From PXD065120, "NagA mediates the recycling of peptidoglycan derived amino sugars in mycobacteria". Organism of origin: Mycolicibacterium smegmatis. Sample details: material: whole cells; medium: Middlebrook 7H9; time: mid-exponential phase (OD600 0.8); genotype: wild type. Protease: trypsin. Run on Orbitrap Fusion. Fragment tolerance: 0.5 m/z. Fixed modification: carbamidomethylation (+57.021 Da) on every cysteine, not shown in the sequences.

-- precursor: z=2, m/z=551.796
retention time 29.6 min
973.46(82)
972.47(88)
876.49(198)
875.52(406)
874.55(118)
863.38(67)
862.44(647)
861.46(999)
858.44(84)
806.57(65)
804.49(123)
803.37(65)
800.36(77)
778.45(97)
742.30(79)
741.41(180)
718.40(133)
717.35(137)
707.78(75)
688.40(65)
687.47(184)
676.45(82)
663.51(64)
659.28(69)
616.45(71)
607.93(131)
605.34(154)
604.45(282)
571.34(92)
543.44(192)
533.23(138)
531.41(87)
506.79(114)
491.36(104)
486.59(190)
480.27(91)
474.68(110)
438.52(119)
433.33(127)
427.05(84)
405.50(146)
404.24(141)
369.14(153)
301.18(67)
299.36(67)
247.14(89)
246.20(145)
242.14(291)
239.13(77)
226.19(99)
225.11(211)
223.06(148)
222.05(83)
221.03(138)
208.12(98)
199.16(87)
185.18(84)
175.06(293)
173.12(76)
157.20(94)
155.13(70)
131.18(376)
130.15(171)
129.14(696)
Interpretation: LQGSLAEAASR [almost certain]
PTMs: none | Monoisotopic mass: 1101.5778 Da | Bonds covered: 7 of 10 | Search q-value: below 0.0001 | Taxon: Mycolicibacterium smegmatis | Neutral mass: 1101.577 Da
Peak labels:
* 157.20 = y1-H2O
* 175.06 = y1
* 225.11 = b2-NH3
* 242.14 = b2
* 299.36 = b3
* 369.14 = b4-NH3
* 404.24 = y4
* 533.23 = y5
* 604.45 = y6
* 717.35 = y7
* 804.49 = y8
* 861.46 = y9
* 862.44 = y9 M+1
* 972.47 = y10-NH3